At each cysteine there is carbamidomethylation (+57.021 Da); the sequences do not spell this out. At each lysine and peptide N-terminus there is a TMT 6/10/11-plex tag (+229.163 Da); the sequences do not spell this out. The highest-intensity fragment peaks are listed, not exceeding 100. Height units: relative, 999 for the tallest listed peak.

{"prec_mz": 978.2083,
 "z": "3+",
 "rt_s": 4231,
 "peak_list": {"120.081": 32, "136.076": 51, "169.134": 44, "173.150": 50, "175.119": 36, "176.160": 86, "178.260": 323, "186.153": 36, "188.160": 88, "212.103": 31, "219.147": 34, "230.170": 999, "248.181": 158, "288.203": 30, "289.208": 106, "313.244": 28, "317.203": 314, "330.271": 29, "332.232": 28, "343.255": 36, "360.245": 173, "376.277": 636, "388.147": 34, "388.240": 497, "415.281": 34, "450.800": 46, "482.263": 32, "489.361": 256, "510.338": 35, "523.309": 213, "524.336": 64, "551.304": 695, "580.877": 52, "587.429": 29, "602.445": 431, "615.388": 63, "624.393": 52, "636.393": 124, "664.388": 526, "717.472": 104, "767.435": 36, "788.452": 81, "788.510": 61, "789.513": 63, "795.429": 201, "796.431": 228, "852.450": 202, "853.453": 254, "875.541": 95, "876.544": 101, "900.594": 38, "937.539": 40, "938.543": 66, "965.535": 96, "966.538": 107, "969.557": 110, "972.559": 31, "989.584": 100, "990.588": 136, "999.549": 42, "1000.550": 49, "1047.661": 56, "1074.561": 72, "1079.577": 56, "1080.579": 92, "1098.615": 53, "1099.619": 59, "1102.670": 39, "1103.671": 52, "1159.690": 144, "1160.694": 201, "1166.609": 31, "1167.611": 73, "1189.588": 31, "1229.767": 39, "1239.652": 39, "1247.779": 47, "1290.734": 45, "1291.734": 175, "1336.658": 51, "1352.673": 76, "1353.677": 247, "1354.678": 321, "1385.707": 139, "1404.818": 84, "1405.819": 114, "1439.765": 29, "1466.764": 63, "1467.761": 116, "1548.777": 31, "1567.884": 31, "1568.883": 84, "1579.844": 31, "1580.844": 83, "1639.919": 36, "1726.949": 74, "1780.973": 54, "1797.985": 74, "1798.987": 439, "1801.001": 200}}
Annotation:
120.08 → imm F
136.08 → imm Y
175.12 → y_1
230.17 → intact tag
288.20 → y_2
415.28 → b_3++
450.80 → b_4++
524.34 → b_5++
580.88 → b_6++
587.43 → b_1
615.39 → b_7-H2O++
624.39 → b_7++
900.59 → b_4
1047.66 → b_5
1074.56 → y_9
1189.59 → y_10
1229.77 → b_7-H2O
1247.78 → b_7
1385.71 → y_12
1548.78 → y_13
Call: KIEAFLSHYPVDSSWISPELR
Estimated confidence: 90%
Could also be: none found
Monoisotopic mass: 2931.5900 Da
Bonds covered: 12 of 20
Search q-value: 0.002
Neutral mass: 2931.603 Da
Probably mixed in: SAYLMGLNSADLLK (2+), giving y_1 376.28, b_2 388.24, y_2 489.36, b_3 551.30, y_3 602.45, b_4 664.39, y_4 717.47, y_5 788.51, b_5 795.43, b_6 852.45, y_6 875.54, b_7 965.54, y_7 989.58, b_8 1079.58, y_8 1102.67, y_9 1159.69, b_9 1166.61, y_10 1290.73, b_11 1352.67

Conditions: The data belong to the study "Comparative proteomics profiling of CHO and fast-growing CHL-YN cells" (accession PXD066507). The sample is from Cricetulus griseus. The sample: tmt channels: CHO-K1-IgG cells, CHL-YN-IgG cells, lung tissue (triplicates); fraction: 24. Protein cleavage by trypsin. Spectra were recorded on Orbitrap Fusion Lumos using HCD fragmentation.